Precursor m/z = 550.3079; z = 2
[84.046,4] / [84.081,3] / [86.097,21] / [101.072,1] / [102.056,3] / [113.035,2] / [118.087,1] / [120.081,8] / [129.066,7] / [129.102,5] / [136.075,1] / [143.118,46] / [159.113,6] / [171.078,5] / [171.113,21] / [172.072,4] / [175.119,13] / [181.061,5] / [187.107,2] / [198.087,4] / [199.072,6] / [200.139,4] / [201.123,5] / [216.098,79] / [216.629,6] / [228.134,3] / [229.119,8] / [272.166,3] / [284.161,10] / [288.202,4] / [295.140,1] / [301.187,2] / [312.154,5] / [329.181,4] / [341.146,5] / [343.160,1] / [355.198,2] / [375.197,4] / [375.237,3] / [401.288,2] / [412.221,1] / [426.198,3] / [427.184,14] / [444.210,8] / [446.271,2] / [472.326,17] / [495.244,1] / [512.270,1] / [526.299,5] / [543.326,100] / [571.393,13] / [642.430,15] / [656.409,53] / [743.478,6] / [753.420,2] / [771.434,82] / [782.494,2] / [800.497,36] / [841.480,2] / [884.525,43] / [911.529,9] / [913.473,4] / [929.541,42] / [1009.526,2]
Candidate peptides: {"TNIDLPASLR": 0.99}
PTMs: none; Molecular formula: C47H82N14O16; Calculated mass: 1098.6033 Da; Mass error: -1.9 ppm; Explained intensity: 61%; Protein match: Arginine/serine-rich protein 1 (RSRP1, Q9BUV0); Protein positions: 193-202; Species: Homo sapiens; Observed mass: 1098.601 Da
Peak annotations: 86.097 -> immonium L/I, 175.119 -> y1, 198.087 -> b2-H2O, 199.072 -> b2-NH3, 200.139 -> internal-NI-CO, 201.123 -> internal-SL, 216.098 -> b2, 228.134 -> internal-NI, 229.119 -> internal-ID, 272.166 -> y5(2+), 288.202 -> y2, 301.187 -> a3, 312.154 -> b3-NH3, 329.181 -> b3, 343.160 -> internal-NID, 375.237 -> y3, 426.198 -> b4-H2O, 427.184 -> b4-NH3, 444.210 -> b4, 446.271 -> y4, 526.299 -> y5-NH3, 543.326 -> y5, 656.409 -> y6, 753.420 -> y7-H2O, 771.434 -> y7, 884.525 -> y8

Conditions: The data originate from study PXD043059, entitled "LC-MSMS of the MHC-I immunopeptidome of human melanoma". Sample species: Homo sapiens. Experimental condition: extract: MHC class I immunoprecipitated peptides. The peptides went into the measurement without being digested by a protease. Note that the instrument was orbitrap.